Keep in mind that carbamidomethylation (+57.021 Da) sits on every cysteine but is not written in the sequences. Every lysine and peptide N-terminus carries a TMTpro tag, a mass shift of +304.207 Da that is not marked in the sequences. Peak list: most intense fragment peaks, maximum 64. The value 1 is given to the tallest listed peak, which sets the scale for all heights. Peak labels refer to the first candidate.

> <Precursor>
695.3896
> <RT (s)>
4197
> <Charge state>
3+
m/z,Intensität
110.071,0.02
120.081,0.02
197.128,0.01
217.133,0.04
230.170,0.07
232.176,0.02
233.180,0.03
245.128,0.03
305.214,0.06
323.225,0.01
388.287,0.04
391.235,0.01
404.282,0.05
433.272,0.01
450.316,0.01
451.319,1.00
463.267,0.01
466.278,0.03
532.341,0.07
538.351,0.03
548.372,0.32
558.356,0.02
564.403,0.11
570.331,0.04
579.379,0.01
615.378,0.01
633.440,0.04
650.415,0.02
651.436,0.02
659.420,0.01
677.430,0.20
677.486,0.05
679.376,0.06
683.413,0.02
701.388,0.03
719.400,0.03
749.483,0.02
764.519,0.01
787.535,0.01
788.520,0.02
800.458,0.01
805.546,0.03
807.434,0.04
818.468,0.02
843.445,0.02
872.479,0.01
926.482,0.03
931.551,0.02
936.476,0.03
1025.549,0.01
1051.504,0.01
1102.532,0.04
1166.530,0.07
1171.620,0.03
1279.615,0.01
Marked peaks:
intact tag	305.214
b1	404.282
y1	451.319
b2	532.341
y2	564.403
b3-CH4SO	615.378
y3	677.486
b3	679.376
y4-H2O	787.535
y4-NH3	788.520
y4	805.546
b4	807.434
b5-CH4SO	872.479
b5	936.476
b6	1051.504
b7-CH4SO	1102.532
b7	1166.530
b8	1279.615
Proposed sequence: VQM(+15.99)QEDDIQLLK (prob. 0.99)
Modified residues: oxidation on M3
Formula: C78[13C]14H156N18[15N]4O29S
Monoisotopic mass: 2083.1480 Da
Intensity explained: 56%
Protein: Echinoderm microtubule-associated protein-like 1 (Eml1, Q4V8C3)
Position in protein: 45-56
Taxon: Rattus norvegicus
Neutral mass: 2083.147 Da
Stretches of unproven order: none

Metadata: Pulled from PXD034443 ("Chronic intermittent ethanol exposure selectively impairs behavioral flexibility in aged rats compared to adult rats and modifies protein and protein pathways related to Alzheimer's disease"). The sample was sourced from Rattus norvegicus. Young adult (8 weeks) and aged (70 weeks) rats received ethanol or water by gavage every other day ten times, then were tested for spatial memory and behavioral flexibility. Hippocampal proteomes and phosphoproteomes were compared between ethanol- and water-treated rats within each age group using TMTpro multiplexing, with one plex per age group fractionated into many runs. The sample: material: hippocampus; time: young adult (8 weeks old at start); tmt mix: ethanol gavage and water gavage rats; fraction: 20. The peptides come from proteins digested with trypsin. The instrument used was Q Exactive HF.